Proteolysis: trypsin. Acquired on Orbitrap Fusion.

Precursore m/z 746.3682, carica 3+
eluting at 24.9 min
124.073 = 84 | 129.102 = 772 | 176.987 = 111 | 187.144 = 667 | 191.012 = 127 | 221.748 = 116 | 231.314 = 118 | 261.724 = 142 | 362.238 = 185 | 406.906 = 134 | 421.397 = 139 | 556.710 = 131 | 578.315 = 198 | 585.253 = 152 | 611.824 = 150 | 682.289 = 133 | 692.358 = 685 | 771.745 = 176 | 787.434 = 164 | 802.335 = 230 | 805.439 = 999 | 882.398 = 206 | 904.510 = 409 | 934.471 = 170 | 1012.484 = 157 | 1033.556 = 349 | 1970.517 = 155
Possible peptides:
  TLKNQSNDDSTEVLNTDSKK [high, 90%]
PTMs: none; Formula: C90H153N27O39; Theoretical neutral mass: 2236.0819 Da; Cleavages seen: 6 of 19; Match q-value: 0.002; Stretches of unproven order: T1-T11, T16-D17, S18-K20
Peaks accounted for:
805.439: y7
129.102: y1-H2O
692.358: y6
187.144: a2
904.510: y8
1033.556: y9
882.398: y16-NH3^2
578.315: y5
362.238: y3
787.434: y7-H2O